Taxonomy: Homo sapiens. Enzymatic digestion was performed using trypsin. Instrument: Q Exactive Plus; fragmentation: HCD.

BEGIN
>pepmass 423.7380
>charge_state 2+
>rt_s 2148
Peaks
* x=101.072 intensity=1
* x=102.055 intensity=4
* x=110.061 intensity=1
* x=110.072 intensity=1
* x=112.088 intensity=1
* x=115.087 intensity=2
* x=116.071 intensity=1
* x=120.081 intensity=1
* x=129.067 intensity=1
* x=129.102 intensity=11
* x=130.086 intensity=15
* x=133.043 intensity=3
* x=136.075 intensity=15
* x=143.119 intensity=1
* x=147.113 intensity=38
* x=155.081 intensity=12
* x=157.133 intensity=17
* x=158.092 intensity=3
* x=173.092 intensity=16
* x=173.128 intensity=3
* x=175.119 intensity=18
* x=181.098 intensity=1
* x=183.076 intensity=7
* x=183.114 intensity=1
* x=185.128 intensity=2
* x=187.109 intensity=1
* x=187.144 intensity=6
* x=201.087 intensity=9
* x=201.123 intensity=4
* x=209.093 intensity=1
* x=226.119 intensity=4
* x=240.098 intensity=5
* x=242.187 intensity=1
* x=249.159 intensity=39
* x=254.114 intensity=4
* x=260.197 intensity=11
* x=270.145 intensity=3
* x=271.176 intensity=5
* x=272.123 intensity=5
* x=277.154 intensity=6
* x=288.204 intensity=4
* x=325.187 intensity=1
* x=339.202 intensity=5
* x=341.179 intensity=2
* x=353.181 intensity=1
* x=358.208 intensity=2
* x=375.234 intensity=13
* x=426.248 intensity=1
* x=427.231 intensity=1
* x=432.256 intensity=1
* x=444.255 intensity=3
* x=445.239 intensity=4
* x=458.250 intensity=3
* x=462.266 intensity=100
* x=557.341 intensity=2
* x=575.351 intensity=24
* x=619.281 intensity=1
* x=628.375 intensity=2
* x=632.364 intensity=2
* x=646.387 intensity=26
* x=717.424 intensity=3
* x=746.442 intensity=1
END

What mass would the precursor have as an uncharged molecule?
845.461 Da, where the mass equals 2 times (m/z − 1.00728).

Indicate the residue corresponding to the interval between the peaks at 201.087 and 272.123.
They sit 71.036 apart, and that matches alanine (A) (residue mass 71.037).

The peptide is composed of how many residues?
8 residues in total.

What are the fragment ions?
a1 = 102.055, imm R-NH3 = 112.088, AI-CO internal = 157.133, y1-NH3 = 158.092, a2 = 173.092, IS-CO internal = 173.128, y1 = 175.119, b2-H2O = 183.076, IS-H2O internal = 183.114, AI internal = 185.128, b2 = 201.087, IS internal = 201.123, b3-H2O = 254.114, y2-NH3 = 271.176, b3 = 272.123, y2 = 288.204, y3-NH3 = 358.208, y3 = 375.234, y4-H2O = 444.255, y4-NH3 = 445.239, y4 = 462.266, y5-H2O = 557.341, y5 = 575.351, y6-H2O = 628.375, y6 = 646.387, y7 = 717.424

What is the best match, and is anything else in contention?
EAAISSLR
Reliability: secure
Other candidates: none found

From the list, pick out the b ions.
b2 and b3.

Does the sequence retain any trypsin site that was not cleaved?
The peptide contains none.

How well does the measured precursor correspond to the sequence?
The m/z calculates to 423.7376, so the error is +0.9 ppm.